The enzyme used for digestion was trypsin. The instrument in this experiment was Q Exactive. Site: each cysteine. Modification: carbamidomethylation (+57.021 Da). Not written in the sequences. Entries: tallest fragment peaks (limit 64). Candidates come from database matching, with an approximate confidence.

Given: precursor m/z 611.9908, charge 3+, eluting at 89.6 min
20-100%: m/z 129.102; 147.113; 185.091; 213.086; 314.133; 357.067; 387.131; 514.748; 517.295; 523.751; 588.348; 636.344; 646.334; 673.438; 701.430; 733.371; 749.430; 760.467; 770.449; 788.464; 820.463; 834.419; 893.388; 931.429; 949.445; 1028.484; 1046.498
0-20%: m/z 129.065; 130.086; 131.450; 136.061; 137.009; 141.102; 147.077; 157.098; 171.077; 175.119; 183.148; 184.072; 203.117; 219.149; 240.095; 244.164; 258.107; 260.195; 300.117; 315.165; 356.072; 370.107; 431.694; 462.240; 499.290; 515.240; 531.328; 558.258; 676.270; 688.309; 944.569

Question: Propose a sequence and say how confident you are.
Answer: KVFVGGLSPDTSEEQIK
How sure: confident

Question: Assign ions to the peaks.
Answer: y1-H2O = 129.102, y1-NH3 = 130.086, y1 = 147.113, int. VG = 157.098, int. SP = 185.091, int. PD = 213.086, int. EQ-H2O = 240.095, int. EQ = 258.107, y2 = 260.195, int. SPD = 300.117, int. PDT = 314.133, int. GGLS = 315.165, y4-H2O = 499.290, y9-H2O^2 = 514.748, y9-NH3^2 = 515.240, y4 = 517.295, y9^2 = 523.751, b5 = 531.328, y10-H2O^2 = 558.258, b6 = 588.348, y5 = 646.334, a7 = 673.438, b7 = 701.430, y6 = 733.371, a8 = 760.467, b8-H2O = 770.449, b8 = 788.464, y7 = 834.419, y8-H2O = 931.429, y8 = 949.445, y9-H2O = 1028.484, y9 = 1046.498